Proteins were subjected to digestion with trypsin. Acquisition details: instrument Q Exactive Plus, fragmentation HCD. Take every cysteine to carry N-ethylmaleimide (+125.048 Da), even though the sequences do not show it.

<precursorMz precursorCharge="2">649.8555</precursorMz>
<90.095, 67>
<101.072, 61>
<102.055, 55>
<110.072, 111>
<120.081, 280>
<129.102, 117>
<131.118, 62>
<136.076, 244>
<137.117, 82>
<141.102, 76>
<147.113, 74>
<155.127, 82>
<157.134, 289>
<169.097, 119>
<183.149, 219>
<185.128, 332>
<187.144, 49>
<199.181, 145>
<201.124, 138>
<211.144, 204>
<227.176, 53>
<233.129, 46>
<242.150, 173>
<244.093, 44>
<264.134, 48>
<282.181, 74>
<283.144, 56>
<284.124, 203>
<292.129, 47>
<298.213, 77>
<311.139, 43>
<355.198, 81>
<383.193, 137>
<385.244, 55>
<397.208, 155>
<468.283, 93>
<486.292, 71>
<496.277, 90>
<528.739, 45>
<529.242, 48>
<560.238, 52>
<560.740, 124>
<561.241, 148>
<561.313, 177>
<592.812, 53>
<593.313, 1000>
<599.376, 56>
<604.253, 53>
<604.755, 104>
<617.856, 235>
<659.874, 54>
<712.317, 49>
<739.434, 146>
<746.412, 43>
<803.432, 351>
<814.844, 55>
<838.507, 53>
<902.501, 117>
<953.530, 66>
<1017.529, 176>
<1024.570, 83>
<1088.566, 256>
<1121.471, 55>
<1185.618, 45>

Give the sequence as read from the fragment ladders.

Precursor m/z 649.8555 at 2+ works out to 1297.696 Da neutral mass.

y ladder from the C-terminus, baseline water + proton = 19.018:
y1 185.128: +166.110 = R(+10.01)
y2 298.213: +113.085 = L/I
y3 385.244: +87.031 = S
y4 486.292: +101.048 = T
y5 599.376: +113.084 = L/I
y6 746.412: +147.036 = M(+15.99)
y7 803.432: +57.020 = G
y8 902.501: +99.069 = V
y9 1017.529: +115.028 = D
y10 1088.566: +71.037 = A
y11 1185.618: +97.052 = P
Delta mass, final y ion to intact peptide (MH+): 113.09 = L/I

b ladder from the N-terminus, baseline proton = 1.007:
b2 211.144: +210.137 = a gap that may be L/I + P (this step gives no order)
b3 282.181: +71.037 = A
b4 397.208: +115.027 = D
b5 496.277: +99.069 = V

The matched peptide is LPADVGM[+15.9949]LTSLR[+10.0083], calculated mass 1297.694 Da. Caveat: nothing in these steps tells L from I.

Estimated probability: 0.99
Labelled peaks: 141.102 internal PA-CO, 169.097 internal PA, 183.149 a2, 185.128 y1, 201.124 internal SL, 211.144 b2, 282.181 b3, 284.124 internal PAD, 298.213 y2, 383.193 internal PADV, 385.244 y3, 397.208 b4, 468.283 y4-H2O, 486.292 y4, 496.277 b5, 561.313 y11-CH4SO++, 593.313 y11++, 599.376 y5, 617.856 precursor-CH4SO++, 739.434 y7-CH4SO, 746.412 y6, 803.432 y7, 838.507 y8-CH4SO, 902.501 y8, 953.530 y9-CH4SO, 1017.529 y9, 1024.570 y10-CH4SO, 1088.566 y10, 1185.618 y11